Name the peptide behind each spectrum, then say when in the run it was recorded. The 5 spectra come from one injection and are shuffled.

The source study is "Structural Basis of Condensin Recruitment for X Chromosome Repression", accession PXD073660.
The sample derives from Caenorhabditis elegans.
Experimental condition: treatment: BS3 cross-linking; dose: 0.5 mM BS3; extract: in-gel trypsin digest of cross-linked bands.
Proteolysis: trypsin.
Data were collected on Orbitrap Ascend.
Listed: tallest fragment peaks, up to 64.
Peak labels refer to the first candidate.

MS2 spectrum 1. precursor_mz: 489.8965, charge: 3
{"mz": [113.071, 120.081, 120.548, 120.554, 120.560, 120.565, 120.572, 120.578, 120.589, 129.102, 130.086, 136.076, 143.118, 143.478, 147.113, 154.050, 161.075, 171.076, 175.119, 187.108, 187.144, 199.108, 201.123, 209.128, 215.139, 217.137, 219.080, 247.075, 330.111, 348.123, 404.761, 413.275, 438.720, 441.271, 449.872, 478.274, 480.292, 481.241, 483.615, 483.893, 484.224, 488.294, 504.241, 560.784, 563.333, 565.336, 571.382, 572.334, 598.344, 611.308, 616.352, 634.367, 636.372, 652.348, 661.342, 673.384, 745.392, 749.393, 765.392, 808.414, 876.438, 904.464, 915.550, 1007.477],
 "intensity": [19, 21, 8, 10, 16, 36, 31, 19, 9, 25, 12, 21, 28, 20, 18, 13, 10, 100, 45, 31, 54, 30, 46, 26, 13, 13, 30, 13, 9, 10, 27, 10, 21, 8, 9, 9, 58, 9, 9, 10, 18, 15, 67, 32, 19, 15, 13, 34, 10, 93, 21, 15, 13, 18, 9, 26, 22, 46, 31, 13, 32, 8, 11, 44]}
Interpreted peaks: y_1 +R at 175.12; y_4 +GQK at 488.29; y_5 +Q at 616.35; y_6 +E at 745.39; y_7 +M at 876.44; y_7 2+ at 438.72; y_8 +M at 1007.48; y_8 2+ at 504.24; y_9 2+ +I at 560.78; y_10 2+ +T at 611.31; b_2 +DM at 247.08; b_3 +T at 348.12; b_3-H2O at 330.11; a_2 at 219.08; p-H2O 3+ at 483.89; p-NH3 3+ at 484.22
Candidate peptides: {"DMTIMMEQGQKR": 0.99}
RT (min): 34.1

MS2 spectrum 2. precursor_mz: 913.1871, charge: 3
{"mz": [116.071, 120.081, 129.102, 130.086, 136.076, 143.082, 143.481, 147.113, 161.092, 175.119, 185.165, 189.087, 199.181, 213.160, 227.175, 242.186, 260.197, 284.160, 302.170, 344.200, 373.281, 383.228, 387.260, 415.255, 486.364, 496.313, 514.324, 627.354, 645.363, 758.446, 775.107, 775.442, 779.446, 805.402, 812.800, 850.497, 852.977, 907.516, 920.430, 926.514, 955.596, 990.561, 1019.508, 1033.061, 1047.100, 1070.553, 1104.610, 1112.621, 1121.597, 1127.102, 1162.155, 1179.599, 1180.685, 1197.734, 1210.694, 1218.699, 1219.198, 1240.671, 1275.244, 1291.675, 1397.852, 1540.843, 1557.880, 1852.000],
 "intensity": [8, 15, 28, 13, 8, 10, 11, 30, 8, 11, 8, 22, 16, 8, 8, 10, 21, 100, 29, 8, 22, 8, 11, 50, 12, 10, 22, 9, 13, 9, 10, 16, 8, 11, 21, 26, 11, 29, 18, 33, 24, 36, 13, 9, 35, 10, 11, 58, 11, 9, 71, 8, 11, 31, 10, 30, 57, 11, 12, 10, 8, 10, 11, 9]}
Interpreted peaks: y_1 +K at 147.11; y_2 +I at 260.20; y_3 +L at 373.28; y_4 +L at 486.36; y_8 at 955.60; y_10 +NK at 1197.73; y_12 +SI at 1397.85; y_13 +C[+57.0215] at 1557.88; y_13 2+ at 779.45; y_14 2+ +F at 852.98; y_15 +F at 1852.00; y_15 2+ at 926.51; y_16 2+ +K at 990.56; y_17 2+ +L at 1047.10; y_18 2+ +M at 1112.62; y_19 2+ +V at 1162.16; y_20 2+ +I at 1218.70; y_20 3+ at 812.80; y_21 2+ +I at 1275.24; y_21 3+ at 850.50; b_2 +ST at 189.09; b_3 +I at 302.17; b_4 +I at 415.26; b_5 +V at 514.32; b_6 +M at 645.36; b_7 +L at 758.45; b_10 +KFF at 1180.69; b_13 +C[+57.0215]SI at 1540.84; y_1-H2O at 129.10; y_1-NH3 at 130.09; y_2-H2O at 242.19; b_3-H2O at 284.16; b_5-H2O at 496.31; b_6-H2O at 627.35; a_2 at 161.09; a_4 at 387.26; p-NH3 3+ at 907.52; IV-CO internal at 185.17; II-CO internal at 199.18; IV internal at 213.16; II internal at 227.18; IVM internal at 344.20; immonium F at 120.08; y_20 2+ iso1 at 1219.20
Candidate peptides: {"STIIVMLKFFC[+57.0215]SINKNNQLLLIK": 0.99}
RT (min): 67.5

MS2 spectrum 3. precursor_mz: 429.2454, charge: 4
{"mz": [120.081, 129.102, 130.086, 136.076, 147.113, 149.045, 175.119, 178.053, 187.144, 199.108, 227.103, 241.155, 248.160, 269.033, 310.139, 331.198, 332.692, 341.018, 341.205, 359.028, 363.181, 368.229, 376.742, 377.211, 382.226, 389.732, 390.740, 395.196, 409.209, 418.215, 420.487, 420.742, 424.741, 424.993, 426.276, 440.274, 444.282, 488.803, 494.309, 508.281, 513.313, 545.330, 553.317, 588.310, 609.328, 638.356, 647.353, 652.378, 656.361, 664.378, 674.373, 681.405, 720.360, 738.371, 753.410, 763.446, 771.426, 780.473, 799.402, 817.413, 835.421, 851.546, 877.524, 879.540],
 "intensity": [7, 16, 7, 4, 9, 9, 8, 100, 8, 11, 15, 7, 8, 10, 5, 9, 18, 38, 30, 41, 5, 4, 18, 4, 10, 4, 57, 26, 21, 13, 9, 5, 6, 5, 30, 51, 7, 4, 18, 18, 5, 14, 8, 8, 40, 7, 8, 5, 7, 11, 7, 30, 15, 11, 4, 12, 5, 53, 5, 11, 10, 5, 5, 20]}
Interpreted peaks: y_1 +K at 147.11; y_2 +T at 248.16; y_3 +M[+15.9949] at 395.20; y_4 +I at 508.28; y_5 +T at 609.33; y_6 +E at 738.37; y_7 +P at 835.42; y_7 2+ at 418.22; b_6 at 681.41; b_6 2+ at 341.21; b_7 +V at 780.47; b_7 2+ at 390.74; b_8 +V at 879.54; b_8 2+ at 440.27; b_9 2+ +P at 488.80; b_10 2+ +E at 553.32; y_1-H2O at 129.10; y_1-NH3 at 130.09; y_3-CH4SO at 331.20; y_4-CH4SO at 444.28; y_5-CH4SO at 545.33; y_6-CH4SO at 674.37; y_6-H2O at 720.36; y_7-CH4SO at 771.43; y_7-H2O at 817.41; y_7-H2O 2+ at 409.21; b_6-NH3 at 664.38; b_6-NH3 2+ at 332.69; b_7-NH3 at 763.45; b_7-NH3 2+ at 382.23; a_8 at 851.55; p-H2O 4+ at 424.74; PE-CO internal at 199.11; PE internal at 227.10; p-H2O 4+ iso1 at 424.99
Candidate peptides: {"KIRPADVVPETIM[+15.9949]TK": 0.99}
RT (min): 34.3

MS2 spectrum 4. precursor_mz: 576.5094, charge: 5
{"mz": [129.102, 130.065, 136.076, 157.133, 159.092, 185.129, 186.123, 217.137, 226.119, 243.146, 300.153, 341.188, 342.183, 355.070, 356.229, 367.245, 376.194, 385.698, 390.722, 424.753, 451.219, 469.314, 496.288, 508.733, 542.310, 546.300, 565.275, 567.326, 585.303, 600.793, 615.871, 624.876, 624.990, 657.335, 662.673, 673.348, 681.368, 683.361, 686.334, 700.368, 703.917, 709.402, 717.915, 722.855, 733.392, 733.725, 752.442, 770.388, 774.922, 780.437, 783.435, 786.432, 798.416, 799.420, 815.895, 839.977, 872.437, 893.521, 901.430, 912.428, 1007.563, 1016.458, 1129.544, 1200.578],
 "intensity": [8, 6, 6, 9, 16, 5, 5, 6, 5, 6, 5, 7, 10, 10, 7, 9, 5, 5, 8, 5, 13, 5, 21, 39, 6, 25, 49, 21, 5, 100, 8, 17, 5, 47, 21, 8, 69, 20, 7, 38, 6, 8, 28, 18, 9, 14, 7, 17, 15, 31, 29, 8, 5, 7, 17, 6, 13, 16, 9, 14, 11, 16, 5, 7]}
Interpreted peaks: y_3 +NSR at 376.19; y_5 +GI at 546.30; y_6 +H at 683.36; y_6 2+ at 342.18; y_7 +S at 770.39; y_7 2+ at 385.70; y_8 +M at 901.43; y_8 2+ at 451.22; y_9 +D at 1016.46; y_9 2+ at 508.73; y_10 +L at 1129.54; y_10 2+ at 565.28; y_11 +A at 1200.58; y_11 2+ at 600.79; y_12 2+ +I at 657.34; y_13 2+ +M at 722.86; y_14 2+ +W at 815.90; y_15 2+ +L at 872.44; y_17 3+ +NK at 662.67; y_18 3+ +I at 700.37; y_19 3+ +V at 733.39; b_3 +RPI at 367.25; b_4 +E at 496.29; b_5 +A at 567.33; b_6 +N at 681.37; b_6 2+ at 341.19; b_7 +V at 780.44; b_7 2+ at 390.72; b_8 +I at 893.52; b_9 +N at 1007.56; b_11 2+ +KL at 624.88; b_12 2+ +W at 717.92; b_13 2+ +M at 783.44; b_14 2+ +I at 839.98; b_11-H2O 2+ at 615.87; b_12-NH3 2+ at 709.40; b_13-NH3 2+ at 774.92; a_7 at 752.44; IA-CO internal at 157.13; IA internal at 185.13; NK internal at 243.15; ALD internal at 300.15; INK internal at 356.23; INKL internal at 469.31; NKLW internal at 542.31; immonium W at 159.09; y_19 3+ iso1 at 733.73
Candidate peptides: {"RPIEANVINKLWMIALDMSHGINSR": 0.99}
RT (min): 68.2

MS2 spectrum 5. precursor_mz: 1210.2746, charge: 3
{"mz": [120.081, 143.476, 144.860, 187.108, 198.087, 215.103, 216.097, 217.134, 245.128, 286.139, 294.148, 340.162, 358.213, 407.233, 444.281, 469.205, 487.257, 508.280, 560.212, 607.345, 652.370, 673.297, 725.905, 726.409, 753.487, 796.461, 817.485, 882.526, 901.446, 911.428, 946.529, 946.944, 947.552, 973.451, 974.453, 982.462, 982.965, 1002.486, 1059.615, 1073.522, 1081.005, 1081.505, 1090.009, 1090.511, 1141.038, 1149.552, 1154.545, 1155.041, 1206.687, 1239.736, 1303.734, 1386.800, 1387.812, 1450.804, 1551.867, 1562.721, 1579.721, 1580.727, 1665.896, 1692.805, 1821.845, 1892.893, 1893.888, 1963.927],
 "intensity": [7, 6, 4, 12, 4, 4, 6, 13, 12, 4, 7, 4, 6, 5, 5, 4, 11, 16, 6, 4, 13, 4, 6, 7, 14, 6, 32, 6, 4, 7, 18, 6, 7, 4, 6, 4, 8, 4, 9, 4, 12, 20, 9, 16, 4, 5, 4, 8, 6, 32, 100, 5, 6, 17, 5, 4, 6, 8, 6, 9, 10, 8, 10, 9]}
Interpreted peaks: y_2 +M[+15.9949]K at 294.15; y_3 +L at 407.23; y_4 +T at 508.28; y_5 +V at 607.35; y_7 +PL at 817.49; y_8 +E at 946.53; y_9 +I at 1059.62; y_10 +F at 1206.69; y_11 +P at 1303.73; y_11 2+ at 652.37; y_12 +F at 1450.80; y_12 2+ at 725.91; y_14 +NT at 1665.90; b_2 +DV at 215.10; b_3 +A at 286.14; b_5 +NC[+57.0215] at 560.21; b_6 +L at 673.30; b_14 at 1579.72; b_15 +L at 1692.81; b_16 +E at 1821.85; b_16 2+ at 911.43; b_17 +A at 1892.89; b_17 2+ at 946.94; b_18 +A at 1963.93; b_18 2+ at 982.46; b_20 2+ +NT at 1090.01; y_4-CH4SO at 444.28; y_7-CH4SO at 753.49; y_8-CH4SO at 882.53; y_11-CH4SO at 1239.74; y_12-CH4SO at 1386.80; b_18-H2O 2+ at 973.45; b_20-H2O 2+ at 1081.01; b_20-NH3 2+ at 1081.51; b_21-H2O 2+ at 1154.55; b_21-NH3 2+ at 1155.04; a_2 at 187.11; NT-H2O internal at 198.09; NT internal at 216.10; FP-CO internal at 217.13; FP internal at 245.13; PFI internal at 358.21; PFIE internal at 487.26; immonium F at 120.08; y_12 2+ iso1 at 726.41; b_18 2+ iso1 at 982.97; b_20 2+ iso1 at 1090.51; y_12-CH4SO iso1 at 1387.81; b_14 iso1 at 1580.73; b_17 iso1 at 1893.89
Candidate peptides: {"DVANC[+57.0215]LFTALSHSYLEAANTFPFIEPLVTLM[+15.9949]K": 0.99}
RT (min): 69.4